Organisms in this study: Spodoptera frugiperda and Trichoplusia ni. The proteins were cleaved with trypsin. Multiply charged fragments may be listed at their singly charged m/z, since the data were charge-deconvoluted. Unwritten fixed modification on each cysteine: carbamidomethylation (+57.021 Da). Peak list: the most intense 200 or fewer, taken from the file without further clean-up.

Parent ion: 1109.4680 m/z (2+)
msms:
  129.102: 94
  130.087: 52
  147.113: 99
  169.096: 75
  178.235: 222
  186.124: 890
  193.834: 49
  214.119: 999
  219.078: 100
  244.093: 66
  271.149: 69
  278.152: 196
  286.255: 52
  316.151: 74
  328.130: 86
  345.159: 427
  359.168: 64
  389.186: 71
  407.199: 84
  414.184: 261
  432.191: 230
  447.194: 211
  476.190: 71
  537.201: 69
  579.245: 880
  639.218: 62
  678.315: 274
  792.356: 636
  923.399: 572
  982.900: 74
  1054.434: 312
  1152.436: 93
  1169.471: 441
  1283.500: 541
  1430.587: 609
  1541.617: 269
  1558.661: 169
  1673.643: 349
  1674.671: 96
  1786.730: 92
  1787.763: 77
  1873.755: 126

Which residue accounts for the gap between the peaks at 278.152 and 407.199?
Spacing 129.047 -> glutamate (E), residue mass 129.043.

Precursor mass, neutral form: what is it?
2216.921 Da, from (m/z − 1.00728) × 2.

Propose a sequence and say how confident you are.
1. NVMSLDQFNDMMNVGDEMK (prob. 0.99)

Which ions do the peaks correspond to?
147.113: y1, 278.152: y2, 407.199: y3, 579.245: y5, 678.315: y6, 792.356: y7, 923.399: y8, 1054.434: y9, 1169.471: y10, 1283.500: y11, 1430.587: y12, 1558.661: y13, 1673.643: y14, 1786.730: y15, 1873.755: y16, 214.119: b2, 345.159: b3, 432.191: b4, 129.102: y1-H2O, 130.087: y1-NH3, 389.186: y3-H2O, 1152.436: y10-NH3, 1541.617: y13-NH3, 328.130: b3-NH3, 414.184: b4-H2O, 186.124: a2, 219.078: MS internal, 244.093: DQ internal, 316.151: SLD internal, 447.194: MSLD internal

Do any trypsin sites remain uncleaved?
Zero.

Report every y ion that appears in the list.
y1, y2, y3, y5, y6, y7, y8, y9, y10, y11, y12, y13, y14, y15 and y16.

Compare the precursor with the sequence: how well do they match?
The calculated m/z is 1109.4678, so the error is +0.2 ppm.

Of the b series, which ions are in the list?
b2, b3 and b4.